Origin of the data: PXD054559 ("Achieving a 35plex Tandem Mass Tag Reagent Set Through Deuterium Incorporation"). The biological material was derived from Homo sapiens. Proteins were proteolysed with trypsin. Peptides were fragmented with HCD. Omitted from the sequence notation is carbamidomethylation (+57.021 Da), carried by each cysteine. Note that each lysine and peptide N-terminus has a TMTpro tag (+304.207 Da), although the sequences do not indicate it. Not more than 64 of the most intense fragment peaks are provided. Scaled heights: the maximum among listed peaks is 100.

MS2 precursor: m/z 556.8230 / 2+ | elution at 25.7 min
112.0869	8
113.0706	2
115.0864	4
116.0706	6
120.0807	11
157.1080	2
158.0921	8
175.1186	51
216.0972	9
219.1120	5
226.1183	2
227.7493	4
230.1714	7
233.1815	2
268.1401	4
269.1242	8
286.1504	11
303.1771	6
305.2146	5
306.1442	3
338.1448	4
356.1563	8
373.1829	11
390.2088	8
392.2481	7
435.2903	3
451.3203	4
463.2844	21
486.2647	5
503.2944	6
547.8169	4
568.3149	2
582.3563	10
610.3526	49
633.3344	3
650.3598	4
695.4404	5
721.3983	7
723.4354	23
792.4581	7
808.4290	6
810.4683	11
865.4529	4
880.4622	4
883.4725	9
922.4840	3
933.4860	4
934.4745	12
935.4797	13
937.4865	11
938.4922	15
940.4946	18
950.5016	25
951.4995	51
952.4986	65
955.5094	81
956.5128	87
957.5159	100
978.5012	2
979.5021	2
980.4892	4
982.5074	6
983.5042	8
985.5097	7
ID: SAFLSQR
Posterior probability: 0.99
Mods: only the fixed ones | Theoretical neutral mass: 1111.6310 Da | Share of listed intensity explained: 32% | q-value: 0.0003 | Protein match: Nuclear pore complex protein Nup214 (NUP214, P35658) | Protein positions: 970-976 | Precursor neutral mass: 1111.631 Da
Interpreted peaks:
112.0869	8 "imm. R-NH3"
113.0706	2 "?"
115.0864	4 "?"
116.0706	6 "?"
120.0807	11 "imm. F"
157.1080	2 "y1-H2O"
158.0921	8 "y1-NH3"
175.1186	51 "y1"
216.0972	9 "?"
219.1120	5 "?"
226.1183	2 "?"
227.7493	4 "?"
230.1714	7 "?"
233.1815	2 "?"
268.1401	4 "?"
269.1242	8 "?"
286.1504	11 "y2-NH3"
303.1771	6 "y2"
305.2146	5 "intact tag"
306.1442	3 "?"
338.1448	4 "?"
356.1563	8 "?"
373.1829	11 "y3-NH3"
390.2088	8 "y3"
392.2481	7 "b1"
435.2903	3 "a2"
451.3203	4 "?"
463.2844	21 "b2"
486.2647	5 "y4-NH3"
503.2944	6 "y4"
547.8169	4 "precursor-H2O(2+)"
568.3149	2 "?"
582.3563	10 "a3"
610.3526	49 "b3"
633.3344	3 "y5-NH3"
650.3598	4 "y5"
695.4404	5 "a4"
721.3983	7 "y6"
723.4354	23 "b4"
792.4581	7 "b5-H2O"
808.4290	6 "?"
810.4683	11 "b5"
865.4529	4 "?"
880.4622	4 "?"
883.4725	9 "?"
922.4840	3 "?"
933.4860	4 "?"
934.4745	12 "?"
935.4797	13 "?"
937.4865	11 "?"
938.4922	15 "?"
940.4946	18 "?"
950.5016	25 "?"
951.4995	51 "?"
952.4986	65 "?"
955.5094	81 "?"
956.5128	87 "?"
957.5159	100 "?"
978.5012	2 "?"
979.5021	2 "?"
980.4892	4 "?"
982.5074	6 "?"
983.5042	8 "?"
985.5097	7 "?"